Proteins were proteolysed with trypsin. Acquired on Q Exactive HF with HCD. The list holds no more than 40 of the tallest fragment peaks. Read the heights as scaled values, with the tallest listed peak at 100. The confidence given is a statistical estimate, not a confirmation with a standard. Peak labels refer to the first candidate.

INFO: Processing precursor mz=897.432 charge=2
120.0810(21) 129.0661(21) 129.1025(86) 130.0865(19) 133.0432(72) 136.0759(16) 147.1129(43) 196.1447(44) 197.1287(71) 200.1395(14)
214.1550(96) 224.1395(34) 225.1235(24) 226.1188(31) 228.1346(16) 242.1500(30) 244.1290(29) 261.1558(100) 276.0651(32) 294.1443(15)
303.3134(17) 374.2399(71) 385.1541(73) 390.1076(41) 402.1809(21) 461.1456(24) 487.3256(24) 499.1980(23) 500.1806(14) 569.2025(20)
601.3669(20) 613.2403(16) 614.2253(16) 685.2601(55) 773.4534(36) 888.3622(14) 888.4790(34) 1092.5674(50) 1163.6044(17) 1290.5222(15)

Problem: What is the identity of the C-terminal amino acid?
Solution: Lysine, written K.

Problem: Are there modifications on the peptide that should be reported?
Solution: Yes, it has carbamidomethylation on C3.

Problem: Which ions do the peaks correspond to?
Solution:
ion	m/z
y1	147.1129
y2	261.1558
y3	374.2399
y4	487.3256
y5	601.3669
y7	773.4534
y8	888.4790
y10	1092.5674
y11	1163.6044
b2	242.1500
b3	402.1809
y1-H2O	129.1025
y1-NH3	130.0865
y2-NH3	244.1290
b2-H2O	224.1395
b2-NH3	225.1235
b3-NH3	385.1541
b4-H2O	499.1980
b4-NH3	500.1806
b5-H2O	613.2403
b5-NH3	614.2253
b6-NH3	685.2601
b8-H2O	888.3622
a2	214.1550
AG internal	129.0661
NI-CO internal	200.1395
NI internal	228.1346
C[+57.0215]D internal	276.0651
C[+57.0215]DN internal	390.1076
C[+57.0215]DNA internal	461.1456
imm F	120.0810
imm C(cam)	133.0432

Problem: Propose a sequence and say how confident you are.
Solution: QLC[+57.0215]DNAGFDATNILNK, probability 99%

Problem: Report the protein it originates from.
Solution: T-complex protein 1 subunit eta (Cct7, P80313), residues 448 to 463.

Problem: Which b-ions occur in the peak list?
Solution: b2 and b3.

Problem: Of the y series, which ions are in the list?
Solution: y1, y2, y3, y4, y5, y7, y8, y10 and y11.

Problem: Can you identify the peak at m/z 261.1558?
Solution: The m/z 261.1558 peak is y2, meaning the last 2 residues (NK), charge 1+.